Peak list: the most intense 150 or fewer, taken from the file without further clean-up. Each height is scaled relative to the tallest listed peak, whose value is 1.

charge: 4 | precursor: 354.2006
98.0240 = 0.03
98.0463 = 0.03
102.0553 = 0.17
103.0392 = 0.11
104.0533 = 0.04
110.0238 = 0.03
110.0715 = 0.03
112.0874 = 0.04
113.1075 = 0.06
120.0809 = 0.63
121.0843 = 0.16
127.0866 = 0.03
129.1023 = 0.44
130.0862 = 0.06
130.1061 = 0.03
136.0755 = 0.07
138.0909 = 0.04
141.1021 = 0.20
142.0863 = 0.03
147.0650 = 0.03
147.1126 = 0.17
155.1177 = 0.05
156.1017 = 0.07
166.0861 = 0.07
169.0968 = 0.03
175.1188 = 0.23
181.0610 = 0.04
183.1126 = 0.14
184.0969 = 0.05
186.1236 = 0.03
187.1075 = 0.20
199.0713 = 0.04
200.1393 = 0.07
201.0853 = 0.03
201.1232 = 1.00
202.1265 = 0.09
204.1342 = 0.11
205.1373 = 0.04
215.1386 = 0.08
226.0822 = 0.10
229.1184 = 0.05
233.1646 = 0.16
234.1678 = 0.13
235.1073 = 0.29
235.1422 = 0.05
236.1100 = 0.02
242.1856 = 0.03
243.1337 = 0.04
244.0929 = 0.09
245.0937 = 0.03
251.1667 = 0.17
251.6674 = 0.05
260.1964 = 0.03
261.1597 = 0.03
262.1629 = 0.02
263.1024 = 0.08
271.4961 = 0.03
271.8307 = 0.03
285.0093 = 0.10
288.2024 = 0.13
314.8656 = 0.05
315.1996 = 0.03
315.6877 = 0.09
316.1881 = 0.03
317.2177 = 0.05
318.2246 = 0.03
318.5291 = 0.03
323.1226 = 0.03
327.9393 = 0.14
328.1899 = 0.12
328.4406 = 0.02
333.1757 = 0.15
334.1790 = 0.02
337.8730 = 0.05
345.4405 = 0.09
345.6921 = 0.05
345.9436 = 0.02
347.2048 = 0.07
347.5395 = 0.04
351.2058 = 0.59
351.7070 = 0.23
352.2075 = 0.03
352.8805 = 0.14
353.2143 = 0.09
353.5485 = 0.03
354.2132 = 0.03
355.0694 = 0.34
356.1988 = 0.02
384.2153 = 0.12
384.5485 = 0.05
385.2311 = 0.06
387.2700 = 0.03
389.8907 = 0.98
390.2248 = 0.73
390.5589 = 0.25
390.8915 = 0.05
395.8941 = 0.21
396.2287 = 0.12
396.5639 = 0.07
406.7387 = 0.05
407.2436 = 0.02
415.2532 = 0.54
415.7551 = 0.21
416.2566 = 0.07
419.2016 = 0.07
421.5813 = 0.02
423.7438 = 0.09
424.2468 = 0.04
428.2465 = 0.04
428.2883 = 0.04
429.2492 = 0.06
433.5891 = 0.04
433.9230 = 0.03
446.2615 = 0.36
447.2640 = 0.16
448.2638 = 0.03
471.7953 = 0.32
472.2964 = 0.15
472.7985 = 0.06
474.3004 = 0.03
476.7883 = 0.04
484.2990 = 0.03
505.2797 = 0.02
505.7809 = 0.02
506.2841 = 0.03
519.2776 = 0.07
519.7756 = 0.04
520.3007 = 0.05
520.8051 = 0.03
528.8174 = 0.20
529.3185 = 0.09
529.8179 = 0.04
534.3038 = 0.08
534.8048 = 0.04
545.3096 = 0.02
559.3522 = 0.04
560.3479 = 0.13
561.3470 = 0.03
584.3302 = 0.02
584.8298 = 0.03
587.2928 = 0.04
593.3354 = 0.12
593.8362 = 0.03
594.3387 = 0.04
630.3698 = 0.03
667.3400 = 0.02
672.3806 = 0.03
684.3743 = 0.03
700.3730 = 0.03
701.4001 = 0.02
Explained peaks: 175.1188 [y1 +R] | 251.1667 [y4++ +VAR] | 630.3698 [y5 +E] | 315.6877 [y5++] | 701.4001 [y6 +A] | 351.2058 [y6++] | 415.2532 [y7++ +K] | 471.7953 [y8++ +L] | 314.8656 [y8+++] | 528.8174 [y9++ +N] | 593.3354 [y10++ +E] | 395.8941 [y10+++] | 433.5891 [y11+++ +L] | 229.1184 [b2 +DL] | 385.2311 [y3-NH3] | 484.2990 [y4-NH3] | 684.3743 [y6-NH3] | 406.7387 [y7-NH3++] | 520.3007 [y9-NH3++] | 584.3302 [y10-H2O++] | 584.8298 [y10-NH3++] | 201.1232 [a2] | 428.2465 [int(KAEV)] | 102.0553 [E immonium] | 112.0874 [R-NH3 immonium] | 202.1265 [a2 isotope] | 251.6674 [y4++ isotope] | 315.1996 [y8+++ isotope] | 316.1881 [y5++ isotope] | 351.7070 [y6++ isotope] | 352.2075 [y6++ 2nd isotope] | 396.2287 [y10+++ isotope] | 396.5639 [y10+++ 2nd isotope] | 407.2436 [y7-NH3++ isotope] | 415.7551 [y7++ isotope] | 416.2566 [y7++ 2nd isotope] | 433.9230 [y11+++ isotope] | 472.2964 [y8++ isotope] | 472.7985 [y8++ 2nd isotope] | 520.8051 [y9-NH3++ isotope] | 529.3185 [y9++ isotope] | 529.8179 [y9++ 2nd isotope] | 593.8362 [y10++ isotope] | 594.3387 [y10++ 2nd isotope]
Candidates:
1) DLENLKAEVARR - 0.99
PTMs: none
Formula: C59H104N20O20
Precursor error: -0.2 ppm
Explained intensity: 36%
Bond coverage: 9 of 11
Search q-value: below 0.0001
Measured neutral mass: 1412.773 Da

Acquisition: Species in the dataset: Homo sapiens and Mus musculus. Protease used: trypsin. Spectrometer: Q Exactive.